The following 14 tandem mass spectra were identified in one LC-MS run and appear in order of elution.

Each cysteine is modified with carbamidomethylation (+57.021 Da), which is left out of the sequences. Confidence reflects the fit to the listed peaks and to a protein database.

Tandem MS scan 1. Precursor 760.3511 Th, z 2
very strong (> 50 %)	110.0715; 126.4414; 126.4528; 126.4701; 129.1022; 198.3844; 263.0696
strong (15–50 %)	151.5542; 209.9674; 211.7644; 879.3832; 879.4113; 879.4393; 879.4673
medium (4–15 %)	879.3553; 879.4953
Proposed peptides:
- DM[Oxidation]AAHVTHHELDK (90%)
Mods: oxidation on M2
Chemical formula: C63H98N20O22S
Bond coverage: 3 of 12
Protein match: Ubiquitin-protein ligase E3A N-terminal zinc-binding domain-containing protein (SMACR_03295, A0A8S9A3Y0)
Fragment ions: immonium H = 110.07; y1-H2O = 129.10; b2 = 263.07; b8 = 879.38; y7 = 879.44

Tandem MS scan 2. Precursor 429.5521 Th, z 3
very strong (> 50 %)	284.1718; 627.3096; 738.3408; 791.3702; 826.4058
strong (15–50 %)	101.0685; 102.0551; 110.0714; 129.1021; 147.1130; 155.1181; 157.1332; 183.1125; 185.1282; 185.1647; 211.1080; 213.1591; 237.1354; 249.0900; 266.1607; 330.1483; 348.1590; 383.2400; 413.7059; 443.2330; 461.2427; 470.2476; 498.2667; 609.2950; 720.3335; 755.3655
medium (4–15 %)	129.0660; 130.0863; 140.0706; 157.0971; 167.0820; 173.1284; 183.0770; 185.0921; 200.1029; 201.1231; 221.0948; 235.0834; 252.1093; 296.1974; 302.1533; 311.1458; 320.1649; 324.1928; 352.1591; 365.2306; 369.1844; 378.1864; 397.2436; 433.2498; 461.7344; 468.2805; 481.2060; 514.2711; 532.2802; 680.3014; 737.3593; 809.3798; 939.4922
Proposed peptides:
- M[Oxidation]TVIAQEDVHK (99%)
Mods: oxidation on M1
Chemical formula: C54H91N15O19S
Bond coverage: 9 of 10
Protein match: Alpha-galactosidase (SMACR_05810, A0A8S8ZLT1)
Fragment ions: immonium E = 102.06; immonium H = 110.07; y1-H2O = 129.10; y1-NH3 = 130.09; y1 = 147.11; int IA-CO = 157.13; int TV-CO = 173.13; int TV-H2O = 183.11; b2-CH4SO = 185.09; int IA = 185.13; int VI-CO = 185.16; int AQ = 200.10; int TV = 201.12; int VI = 213.16; a2 = 221.09; int VH = 237.14; b2 = 249.09; y2-H2O = 266.16; y2 = 284.17; a3 = 320.16; b3-H2O = 330.15; b3 = 348.16; int DVH = 352.16; y3-H2O = 365.23; y6-H2O^2 = 369.18; y6^2 = 378.19; y3 = 383.24; b4-CH4SO = 397.24; y7^2 = 413.71; a4 = 433.25; b4-H2O = 443.23; b4 = 461.24; y8-NH3^2 = 461.73; b5-CH4SO = 468.28; y8^2 = 470.25; int EDVH = 481.21; y4 = 498.27; b5-H2O = 514.27; b5 = 532.28; y5-H2O = 609.30; y5 = 627.31; y6-H2O = 737.36; y6-NH3 = 738.34; y6 = 755.37; y7-NH3 = 809.38; y7 = 826.41; y8 = 939.49

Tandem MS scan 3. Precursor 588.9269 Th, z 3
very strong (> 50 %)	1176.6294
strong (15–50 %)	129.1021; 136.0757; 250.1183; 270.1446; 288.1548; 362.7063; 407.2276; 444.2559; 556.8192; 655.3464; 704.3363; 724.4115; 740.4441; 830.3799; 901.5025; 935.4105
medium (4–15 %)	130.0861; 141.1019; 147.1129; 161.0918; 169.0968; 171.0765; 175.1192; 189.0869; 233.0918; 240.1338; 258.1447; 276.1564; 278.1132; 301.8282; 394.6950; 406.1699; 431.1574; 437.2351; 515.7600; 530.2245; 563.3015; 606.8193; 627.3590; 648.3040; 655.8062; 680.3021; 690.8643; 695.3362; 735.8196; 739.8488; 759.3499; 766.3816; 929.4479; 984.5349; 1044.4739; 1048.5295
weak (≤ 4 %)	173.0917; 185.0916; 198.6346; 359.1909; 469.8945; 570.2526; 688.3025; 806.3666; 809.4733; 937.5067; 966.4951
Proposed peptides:
- NYQPAM[Oxidation]DVAAQEM[Oxidation]HK (99%)
Mods: oxidation on M6 and oxidation on M13
Chemical formula: C73H113N21O26S2
Bond coverage: 8 of 14
Protein match: Nucleotide exchange factor Fes1 domain-containing protein (SMACR_04417, A0A8S8ZNA8)
Fragment ions: y1-H2O = 129.10; y1-NH3 = 130.09; immonium Y = 136.08; y1 = 147.11; a2 = 250.12; b2 = 278.11; b3 = 406.17; int PAM[Oxidation]D = 431.16; int PAM[Oxidation]DV = 530.22; y12-CH4SO^2 = 648.30; y12^2 = 680.30; y5 = 688.30; y13-NH3^2 = 735.82; y6 = 759.35; y7-CH4SO = 766.38; y7 = 830.38; y8 = 929.45; y9 = 1044.47

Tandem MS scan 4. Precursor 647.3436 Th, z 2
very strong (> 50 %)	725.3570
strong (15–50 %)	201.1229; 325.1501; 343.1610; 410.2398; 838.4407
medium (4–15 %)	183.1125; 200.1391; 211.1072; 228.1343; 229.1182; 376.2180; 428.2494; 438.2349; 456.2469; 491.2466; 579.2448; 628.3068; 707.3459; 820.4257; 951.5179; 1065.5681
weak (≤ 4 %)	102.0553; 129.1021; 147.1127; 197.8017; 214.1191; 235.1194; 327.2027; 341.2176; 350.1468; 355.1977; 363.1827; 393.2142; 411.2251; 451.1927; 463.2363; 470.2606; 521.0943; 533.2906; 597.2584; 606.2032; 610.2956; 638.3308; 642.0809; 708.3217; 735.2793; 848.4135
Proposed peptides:
- EVNILPHDTQK (99%)
Mods: none
Chemical formula: C56H92N16O19
Bond coverage: 8 of 10
Protein match: Conidiation-specific protein 6 (SMACR_05208, A0A8S8ZSI3)
Fragment ions: a1 = 102.06; y1-H2O = 129.10; y1 = 147.11; int NI-CO = 200.14; a2 = 201.12; b2-H2O = 211.11; int VN = 214.12; int NI = 228.13; b2 = 229.12; int PH = 235.12; b3-H2O = 325.15; int VNI = 327.20; int NIL = 341.22; b3 = 343.16; int PHD = 350.15; y6^2 = 363.18; y3 = 376.22; b7-H2O^2 = 393.21; a4 = 428.25; b4-H2O = 438.23; int PHDT = 451.19; b4 = 456.25; y4 = 491.25; y9^2 = 533.29; y5-H2O = 610.30; y5 = 628.31; y6-H2O = 707.35; y6 = 725.36; y7-H2O = 820.43; y7 = 838.44; y8 = 951.52; y9 = 1065.57

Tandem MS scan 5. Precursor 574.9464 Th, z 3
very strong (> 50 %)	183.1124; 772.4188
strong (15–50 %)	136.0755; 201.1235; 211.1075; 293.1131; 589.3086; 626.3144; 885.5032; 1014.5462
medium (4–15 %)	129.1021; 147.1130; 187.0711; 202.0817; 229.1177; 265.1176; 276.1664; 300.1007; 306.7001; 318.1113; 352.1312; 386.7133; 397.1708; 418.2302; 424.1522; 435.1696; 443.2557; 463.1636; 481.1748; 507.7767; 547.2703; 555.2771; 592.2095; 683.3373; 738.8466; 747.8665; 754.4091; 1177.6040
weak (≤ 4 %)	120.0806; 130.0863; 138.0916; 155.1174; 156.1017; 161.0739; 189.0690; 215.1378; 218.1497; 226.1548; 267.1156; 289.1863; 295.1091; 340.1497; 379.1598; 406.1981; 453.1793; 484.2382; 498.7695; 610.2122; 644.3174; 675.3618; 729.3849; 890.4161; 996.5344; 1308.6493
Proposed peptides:
- EVEGMYEIPKEEAAK (99%)
Mods: none
Chemical formula: C75H119N17O27S
Bond coverage: 13 of 14
Protein match: Aminotransferase class V domain-containing protein (SMACR_07302, A0A8S8ZNT8)
Fragment ions: y1-H2O = 129.10; y1-NH3 = 130.09; immonium Y = 136.08; y1 = 147.11; int GM-CO = 161.07; int EG = 187.07; int GM = 189.07; a2 = 201.12; b2-H2O = 211.11; y2 = 218.15; int PK = 226.15; b2 = 229.12; int YE-CO = 265.12; int MY-CO = 267.12; y3 = 289.19; int YE = 293.11; int MY = 295.11; int EGM-H2O = 300.10; int EGM = 318.11; b3-H2O = 340.15; int GMY = 352.13; y7^2 = 386.71; b4-H2O = 397.17; int YEI = 406.20; y4 = 418.23; int MYE = 424.15; y8^2 = 443.26; int EGMY = 481.17; int PKEE = 484.24; y9-H2O^2 = 498.77; y9^2 = 507.78; y5 = 547.27; int PKEEA = 555.28; y10^2 = 589.31; int PKEEAA = 626.31; y6 = 675.36; y12^2 = 683.34; y13^2 = 747.87; y7-H2O = 754.41; y7 = 772.42; y8 = 885.50; y9-H2O = 996.53; y9 = 1014.55; y10 = 1177.60; y11 = 1308.65

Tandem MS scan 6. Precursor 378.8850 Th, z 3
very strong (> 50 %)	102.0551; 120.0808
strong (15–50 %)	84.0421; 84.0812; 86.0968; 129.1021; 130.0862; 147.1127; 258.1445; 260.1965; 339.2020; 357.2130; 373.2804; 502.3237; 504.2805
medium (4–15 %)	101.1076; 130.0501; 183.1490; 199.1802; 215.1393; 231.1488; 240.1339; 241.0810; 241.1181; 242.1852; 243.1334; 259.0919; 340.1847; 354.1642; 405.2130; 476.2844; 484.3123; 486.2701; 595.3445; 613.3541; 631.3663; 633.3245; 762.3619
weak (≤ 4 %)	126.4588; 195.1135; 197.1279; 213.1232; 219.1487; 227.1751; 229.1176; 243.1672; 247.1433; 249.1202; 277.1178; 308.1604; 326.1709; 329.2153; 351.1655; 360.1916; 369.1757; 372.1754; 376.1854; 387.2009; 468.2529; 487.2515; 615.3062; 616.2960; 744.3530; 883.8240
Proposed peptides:
- KEVFEEILK (99%)
Mods: none
Chemical formula: C53H87N11O16
Bond coverage: 7 of 8
Protein match: Uncharacterized protein (SMACR_03273, A0A8S9A4T7)
Fragment ions: immonium K-NH3 = 84.08; immonium L/I = 86.10; a1 = 101.11; immonium E = 102.06; immonium F = 120.08; y1-H2O = 129.10; y1-NH3 = 130.09; y1 = 147.11; int IL-CO = 199.18; int EI-CO = 215.14; int VF-CO = 219.15; int IL = 227.18; int EV = 229.12; b2-H2O = 240.13; int EE-H2O = 241.08; b2-NH3 = 241.12; y2-H2O = 242.19; int EI = 243.13; y2-NH3 = 243.17; int VF = 247.14; b2 = 258.14; int EE = 259.09; y2 = 260.20; int FE = 277.12; b5-H2O^2 = 308.16; a3 = 329.22; b3-H2O = 339.20; b3-NH3 = 340.18; int EEI-H2O = 354.16; b3 = 357.21; int EEI = 372.18; y3 = 373.28; int EVF = 376.19; a4 = 476.28; y4-H2O = 484.31; b4-H2O = 486.27; b4-NH3 = 487.25; y4 = 502.32; b4 = 504.28; y5-H2O = 613.35; b5-NH3 = 616.30; y5 = 631.37; b5 = 633.32; b6-H2O = 744.35; b6 = 762.36

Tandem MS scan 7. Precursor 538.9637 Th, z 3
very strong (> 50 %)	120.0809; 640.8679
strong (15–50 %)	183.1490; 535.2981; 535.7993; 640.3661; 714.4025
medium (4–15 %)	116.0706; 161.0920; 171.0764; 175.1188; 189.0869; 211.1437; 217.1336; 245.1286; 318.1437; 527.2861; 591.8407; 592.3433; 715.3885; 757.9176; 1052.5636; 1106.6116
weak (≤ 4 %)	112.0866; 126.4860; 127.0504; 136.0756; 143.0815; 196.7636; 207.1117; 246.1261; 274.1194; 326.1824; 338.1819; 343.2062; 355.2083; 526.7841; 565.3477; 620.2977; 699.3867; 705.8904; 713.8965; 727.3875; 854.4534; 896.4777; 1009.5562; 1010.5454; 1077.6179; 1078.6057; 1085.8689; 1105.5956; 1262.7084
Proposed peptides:
- TSFPLPTRPFQPAR (99%)
Mods: none
Chemical formula: C75H115N21O19
Bond coverage: 7 of 13
Protein match: Histone deacetylase domain-containing protein (SMACR_07369, A0A8S8ZS87)
Fragment ions: immonium R-NH3 = 112.09; immonium F = 120.08; a2 = 161.09; b2-H2O = 171.08; y1 = 175.12; int PL-CO = 183.15; b2 = 189.09; int PL = 211.14; int FP-CO = 217.13; int FP = 245.13; b3-H2O = 318.14; y3-NH3 = 326.18; y3 = 343.21; int PTR = 355.21; y9-NH3^2 = 526.78; y9^2 = 535.30; int PLPTR = 565.35; y10^2 = 591.84; y11^2 = 640.37; y12^2 = 713.90; y6 = 715.39; int PTRPFQ = 727.39; y9-NH3 = 1052.56; y11-NH3 = 1262.71

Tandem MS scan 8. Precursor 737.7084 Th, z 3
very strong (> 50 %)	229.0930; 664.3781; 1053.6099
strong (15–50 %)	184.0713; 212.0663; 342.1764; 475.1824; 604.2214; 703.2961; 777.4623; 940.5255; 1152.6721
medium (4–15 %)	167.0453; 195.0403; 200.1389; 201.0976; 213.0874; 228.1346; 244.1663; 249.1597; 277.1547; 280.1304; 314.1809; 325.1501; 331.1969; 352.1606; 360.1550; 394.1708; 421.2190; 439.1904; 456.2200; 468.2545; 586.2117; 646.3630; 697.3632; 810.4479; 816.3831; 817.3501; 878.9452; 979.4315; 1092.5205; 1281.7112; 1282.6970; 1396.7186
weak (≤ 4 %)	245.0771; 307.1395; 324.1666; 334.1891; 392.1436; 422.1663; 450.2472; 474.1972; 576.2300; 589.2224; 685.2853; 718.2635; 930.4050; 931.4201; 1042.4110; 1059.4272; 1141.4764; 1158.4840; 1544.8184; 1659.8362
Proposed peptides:
- NNLNPDFDEVLYIPVHSPK (99%)
Mods: none
Chemical formula: C101H151N25O31
Bond coverage: 12 of 18
Protein match: Tricalbin (SMACR_02980, A0A8S8ZX74)
Fragment ions: int NL-CO = 200.14; a2 = 201.10; b2-NH3 = 212.07; int PD = 213.09; int NL = 228.13; b2 = 229.09; y2 = 244.17; int DE = 245.08; int LY-CO = 249.16; int LY = 277.15; a3 = 314.18; b3-H2O = 324.17; b3-NH3 = 325.15; y3 = 331.20; int PVH = 334.19; b3 = 342.18; int PDF = 360.16; int FDE = 392.14; int PVHS = 421.22; b4-NH3 = 439.19; y4-H2O = 450.25; b4 = 456.22; y4 = 468.25; int NPDF = 474.20; int PDFD = 475.18; int PDFDE = 604.22; y6-H2O = 646.36; y6 = 664.38; int PDFDEV = 703.30; y7 = 777.46; b8 = 930.41; y8 = 940.53; b9-NH3 = 1042.41; y9 = 1053.61; b9 = 1059.43; b10-NH3 = 1141.48; y10 = 1152.67; y11 = 1281.71

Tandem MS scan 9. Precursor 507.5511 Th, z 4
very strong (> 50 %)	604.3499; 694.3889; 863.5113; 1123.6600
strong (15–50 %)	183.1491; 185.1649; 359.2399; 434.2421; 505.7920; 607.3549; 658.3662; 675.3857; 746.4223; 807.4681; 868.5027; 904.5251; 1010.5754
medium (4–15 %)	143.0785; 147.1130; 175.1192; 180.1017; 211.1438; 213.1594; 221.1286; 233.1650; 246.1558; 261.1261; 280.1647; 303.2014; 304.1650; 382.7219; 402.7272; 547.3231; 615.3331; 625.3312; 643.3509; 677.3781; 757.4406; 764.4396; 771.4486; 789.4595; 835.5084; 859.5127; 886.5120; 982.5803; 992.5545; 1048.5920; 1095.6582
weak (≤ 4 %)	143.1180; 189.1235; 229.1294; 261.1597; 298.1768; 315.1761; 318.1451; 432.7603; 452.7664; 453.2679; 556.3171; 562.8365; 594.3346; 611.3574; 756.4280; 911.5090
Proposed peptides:
- KVHQTIGVFLPLSTFIAR (99%)
Mods: none
Chemical formula: C96H155N25O23
Bond coverage: 11 of 17
Protein match: Uncharacterized protein (SMACR_00137, A0A8S8ZMI0)
Fragment ions: y1 = 175.12; b2-NH3 = 211.14; y2-NH3 = 229.13; int FL-CO = 233.17; y2 = 246.16; int FL = 261.16; int PLS-H2O = 280.16; int PLS = 298.18; int GVF = 304.17; y3 = 359.24; b7^2 = 382.72; y8^2 = 452.77; b9^2 = 505.79; b5 = 594.33; y5 = 607.35; y6 = 694.39; b7-H2O = 746.42; b7 = 764.44; y7-H2O = 789.46; y7 = 807.47; a8 = 835.51; b8 = 863.51; y8-H2O = 886.51; y8 = 904.53; a9 = 982.58; b9 = 1010.58; a10 = 1095.66; b10 = 1123.66
Looks chimeric with: VILM[Oxidation]TSIAAGLMGVK/3 at m/z 507.29, with y1 = 147.11; b2 = 213.16; y3 = 303.20; y4 = 434.24; y5 = 547.32; y6 = 604.35; y7 = 675.39

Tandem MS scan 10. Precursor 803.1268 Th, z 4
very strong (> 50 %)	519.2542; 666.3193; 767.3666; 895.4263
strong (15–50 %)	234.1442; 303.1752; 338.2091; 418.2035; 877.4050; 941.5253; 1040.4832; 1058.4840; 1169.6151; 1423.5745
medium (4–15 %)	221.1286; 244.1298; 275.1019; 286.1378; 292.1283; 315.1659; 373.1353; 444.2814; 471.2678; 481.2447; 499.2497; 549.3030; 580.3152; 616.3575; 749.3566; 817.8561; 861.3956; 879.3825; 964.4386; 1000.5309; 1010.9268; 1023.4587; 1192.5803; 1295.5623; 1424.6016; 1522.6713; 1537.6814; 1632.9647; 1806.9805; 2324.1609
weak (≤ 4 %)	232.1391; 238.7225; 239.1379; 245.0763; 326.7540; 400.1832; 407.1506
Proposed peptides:
- VNTTTVTDNEEFRTTAEELYQTFTDAGR (90%)
Mods: none
Chemical formula: C136H209N37O53
Bond coverage: 9 of 27
Protein match: Activator of Hsp90 ATPase AHSA1-like N-terminal domain-containing protein (SMACR_00671, A0A8S8ZWQ8)
Fragment ions: y2 = 232.14; int YQ = 292.13; y3 = 303.18; b3 = 315.17; int NEE = 373.14; y4 = 418.20; b5-H2O = 499.25; y5 = 519.25; y6 = 666.32; y7-H2O = 749.36; y7 = 767.37; y8-H2O = 877.41; y8 = 895.43; y9-H2O = 1040.48; y9 = 1058.48

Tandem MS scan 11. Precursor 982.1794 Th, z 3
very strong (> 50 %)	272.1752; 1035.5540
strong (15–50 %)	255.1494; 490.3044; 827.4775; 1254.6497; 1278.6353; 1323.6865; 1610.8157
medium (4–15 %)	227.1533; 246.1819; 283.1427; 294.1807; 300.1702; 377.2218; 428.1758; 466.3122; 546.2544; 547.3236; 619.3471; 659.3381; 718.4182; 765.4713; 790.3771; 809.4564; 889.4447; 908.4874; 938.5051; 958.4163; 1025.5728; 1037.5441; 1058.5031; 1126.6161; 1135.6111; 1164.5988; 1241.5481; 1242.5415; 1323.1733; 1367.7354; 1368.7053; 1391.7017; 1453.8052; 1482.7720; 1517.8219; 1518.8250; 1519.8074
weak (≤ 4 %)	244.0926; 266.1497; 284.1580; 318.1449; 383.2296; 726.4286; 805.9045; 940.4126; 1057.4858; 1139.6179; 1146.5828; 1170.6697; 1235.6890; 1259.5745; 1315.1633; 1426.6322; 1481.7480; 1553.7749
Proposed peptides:
- WLPVLRPYTPTNDLNEPGYVELMVK (99%)
Mods: none
Chemical formula: C137H210N32O38S
Bond coverage: 13 of 24
Protein match: NADH-cytochrome b5 reductase (SMACR_03076, A0A8S8ZR34)
Fragment ions: int NE = 244.09; y2 = 246.18; a2 = 272.18; b2 = 300.17; int PGY = 318.14; y3 = 377.22; int PTND = 428.18; int PVLR = 466.31; y4 = 490.30; int PGYVE = 546.25; y5 = 619.35; int PGYVEL = 659.34; y6 = 718.42; int PVLRPY = 726.43; b6 = 765.47; y8 = 938.51; b8 = 1025.57; y9 = 1035.55; y10-H2O = 1146.58; y10 = 1164.60; y11 = 1278.64; y23^2 = 1323.17; y12 = 1391.70
Looks chimeric with: QLHEESSFVSNPAPSVVVQTM[Oxidation]LGPVFK/3 at m/z 981.83, with y2 = 294.18; y5 = 547.32; y8 = 908.49; b9 = 1057.49; y10 = 1135.61

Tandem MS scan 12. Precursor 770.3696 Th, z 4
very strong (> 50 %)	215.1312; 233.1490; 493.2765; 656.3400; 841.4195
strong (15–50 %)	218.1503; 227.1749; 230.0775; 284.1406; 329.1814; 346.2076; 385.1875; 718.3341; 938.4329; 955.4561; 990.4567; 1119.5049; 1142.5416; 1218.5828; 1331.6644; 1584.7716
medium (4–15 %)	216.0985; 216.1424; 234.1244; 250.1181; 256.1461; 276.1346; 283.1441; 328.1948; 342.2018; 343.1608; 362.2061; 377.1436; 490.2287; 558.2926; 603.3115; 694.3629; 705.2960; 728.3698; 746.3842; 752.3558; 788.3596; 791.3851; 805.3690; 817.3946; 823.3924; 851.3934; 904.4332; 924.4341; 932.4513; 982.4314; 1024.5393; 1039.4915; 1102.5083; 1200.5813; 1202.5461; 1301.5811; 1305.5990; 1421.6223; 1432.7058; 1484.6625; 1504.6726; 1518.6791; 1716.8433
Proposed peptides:
- ILDNFDSVESVVHAAFYDTNANYFQAK (99%)
Mods: none
Chemical formula: C140H200N34O45
Bond coverage: 12 of 26
Protein match: PCI domain-containing protein (SMACR_03510, A0A8S8ZHX5)
Fragment ions: int TN = 216.10; y2 = 218.15; b2 = 227.17; int DN = 230.08; int FQ = 276.13; y3-H2O = 328.19; y3-NH3 = 329.18; b3 = 342.20; int LDN = 343.16; y3 = 346.21; int DNF = 377.14; int LDNF = 490.23; y4 = 493.28; b5 = 603.31; y5 = 656.34; b6 = 718.33; b7 = 805.37; y7 = 841.42; b8 = 904.43; y8-NH3 = 938.43; y8 = 955.46; y9-NH3 = 1039.49; b10-H2O = 1102.51; b20^2 = 1119.50; b11-NH3 = 1202.55

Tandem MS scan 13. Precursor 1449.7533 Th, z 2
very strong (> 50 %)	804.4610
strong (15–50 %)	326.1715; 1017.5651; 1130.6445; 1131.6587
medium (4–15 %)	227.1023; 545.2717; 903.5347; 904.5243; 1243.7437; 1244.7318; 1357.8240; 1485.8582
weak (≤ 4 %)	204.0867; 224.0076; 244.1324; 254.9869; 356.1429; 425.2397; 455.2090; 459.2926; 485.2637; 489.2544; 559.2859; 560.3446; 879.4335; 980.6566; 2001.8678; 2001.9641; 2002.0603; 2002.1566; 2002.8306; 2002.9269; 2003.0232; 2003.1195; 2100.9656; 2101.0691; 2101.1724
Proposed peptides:
- LETEPEVVSDADEQLIINVPFTAQIK (90%)
Mods: none
Chemical formula: C129H208N30O45
Bond coverage: 8 of 25
Protein match: PITH domain-containing protein (SMACR_06742, A0A8S8ZSE7)
Fragment ions: int EP = 227.10; b3-H2O = 326.17; int EPE = 356.14; int PEVV = 425.24; b4-H2O = 455.21; y4 = 459.29; int PFTAQ = 545.27; y5 = 560.34; y7 = 804.46; b8-H2O = 879.43; y8 = 903.53; y9 = 1017.57; y10 = 1130.64; y11 = 1243.74; y18 = 2002.06

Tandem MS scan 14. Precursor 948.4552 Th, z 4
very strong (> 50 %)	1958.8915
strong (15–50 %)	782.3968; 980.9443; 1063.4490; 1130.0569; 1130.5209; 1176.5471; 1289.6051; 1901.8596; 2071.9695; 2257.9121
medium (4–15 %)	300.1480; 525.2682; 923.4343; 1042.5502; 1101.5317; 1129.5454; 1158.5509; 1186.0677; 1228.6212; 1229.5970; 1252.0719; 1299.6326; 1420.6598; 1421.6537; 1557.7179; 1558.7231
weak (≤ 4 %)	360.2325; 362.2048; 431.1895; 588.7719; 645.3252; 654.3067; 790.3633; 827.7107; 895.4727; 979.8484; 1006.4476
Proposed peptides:
- VFLEDGETDGIIMIGEIGGSAEEEAADFLKEYNTK (99%)
Mods: none
Chemical formula: C166H256N38O61S
Bond coverage: 21 of 34
Protein match: Succinate--CoA ligase [ADP-forming] subunit alpha, mitochondrial (SMACR_03928, A0A8S9A0M0)
Fragment ions: b3 = 360.23; y3 = 362.20; y4 = 525.27; y5 = 654.31; y6 = 782.40; b7 = 790.36; y7 = 895.47; b9 = 1006.45; y8 = 1042.55; b10 = 1063.45; y31^3 = 1101.53; y21^2 = 1129.55; b11-H2O = 1158.55; b11 = 1176.55; y22^2 = 1186.07; y10 = 1228.62; b12 = 1289.61; y11 = 1299.63; b13 = 1420.66; b13+i = 1421.65; y13 = 1557.72; y13+i = 1558.72; y17 = 1901.86; y18 = 1958.89; y19 = 2071.97

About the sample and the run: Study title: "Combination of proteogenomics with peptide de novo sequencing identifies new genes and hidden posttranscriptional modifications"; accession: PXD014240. The analysed material came from Sordaria macrospora. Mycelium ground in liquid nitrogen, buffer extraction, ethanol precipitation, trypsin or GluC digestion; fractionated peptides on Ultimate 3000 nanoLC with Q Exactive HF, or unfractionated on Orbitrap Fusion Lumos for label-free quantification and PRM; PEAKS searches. Experimental condition: strain: R19027 (wild type); genotype: wild type; genome: PRJNA391581; material: mycelium; time: 7 days; medium: BMM liquid medium; method: trypsin digestion, pH 8. Enzyme: trypsin.